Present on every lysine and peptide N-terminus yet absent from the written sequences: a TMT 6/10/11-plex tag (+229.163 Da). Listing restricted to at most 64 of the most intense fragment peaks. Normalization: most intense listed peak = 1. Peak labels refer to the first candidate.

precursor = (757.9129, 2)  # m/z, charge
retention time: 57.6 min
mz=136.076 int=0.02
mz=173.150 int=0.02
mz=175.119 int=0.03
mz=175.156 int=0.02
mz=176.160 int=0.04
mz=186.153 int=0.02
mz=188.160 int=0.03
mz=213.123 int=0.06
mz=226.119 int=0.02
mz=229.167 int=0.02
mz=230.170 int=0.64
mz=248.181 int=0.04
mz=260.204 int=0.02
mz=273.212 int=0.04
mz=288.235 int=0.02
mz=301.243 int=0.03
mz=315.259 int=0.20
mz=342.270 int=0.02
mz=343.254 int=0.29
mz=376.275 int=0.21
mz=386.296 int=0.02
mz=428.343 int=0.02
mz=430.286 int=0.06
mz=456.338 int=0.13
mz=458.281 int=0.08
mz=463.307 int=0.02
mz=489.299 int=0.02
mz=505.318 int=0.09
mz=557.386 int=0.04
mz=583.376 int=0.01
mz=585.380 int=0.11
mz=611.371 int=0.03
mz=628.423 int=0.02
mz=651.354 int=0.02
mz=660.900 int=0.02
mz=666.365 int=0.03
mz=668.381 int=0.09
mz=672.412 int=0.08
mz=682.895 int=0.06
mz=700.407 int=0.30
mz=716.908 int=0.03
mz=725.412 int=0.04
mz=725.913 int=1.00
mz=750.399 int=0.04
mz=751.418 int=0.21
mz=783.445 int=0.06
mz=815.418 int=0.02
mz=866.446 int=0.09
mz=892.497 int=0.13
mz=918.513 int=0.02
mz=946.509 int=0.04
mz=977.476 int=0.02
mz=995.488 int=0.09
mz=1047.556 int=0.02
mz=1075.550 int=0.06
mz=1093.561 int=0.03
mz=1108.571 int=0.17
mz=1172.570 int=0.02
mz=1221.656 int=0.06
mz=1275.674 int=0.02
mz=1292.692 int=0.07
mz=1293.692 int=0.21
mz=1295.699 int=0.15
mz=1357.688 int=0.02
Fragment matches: imm Y = 136.076; whole tag = 230.170; a1 = 315.259; b1 = 343.254; y1 = 376.275; a2 = 428.343; b2 = 456.338; y2 = 505.318; a3 = 557.386; b3 = 585.380; y3-NH3 = 651.354; y3 = 668.381; a4 = 672.412; b4 = 700.407; precursor-CH4SO 2+ = 725.913; y4-CH4SO = 751.418; b5-CH4SO = 783.445; y4 = 815.418; y5-CH4SO = 866.446; b6-CH4SO = 946.509; y6-CH4SO = 995.488; b7-CH4SO = 1075.550; y7-CH4SO = 1108.571; y7 = 1172.570
Leading candidate: ILEDM(ox)YEK
Match confidence: secure
Theoretical neutral mass: 1513.8104 Da; Precursor error: +0.6 ppm; Intensity explained: 71%; Backbone bonds with an ion: 7 of 7; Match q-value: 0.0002; Protein match: Short stop, isoform H (shot, A1Z9J3); Protein's organism: Drosophila melanogaster; Precursor neutral mass: 1513.811 Da

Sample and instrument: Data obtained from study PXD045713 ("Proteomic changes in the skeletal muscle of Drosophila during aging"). Taxonomy: Drosophila melanogaster. Experimental condition: run type: fraction series; strain: w1118; material: thorax (skeletal muscle), male; mixed conditions: age 1 week and 8 weeks; fraction: 12. The protease used was trypsin. For these measurements the instrument was Orbitrap Fusion and fragmentation was done by HCD.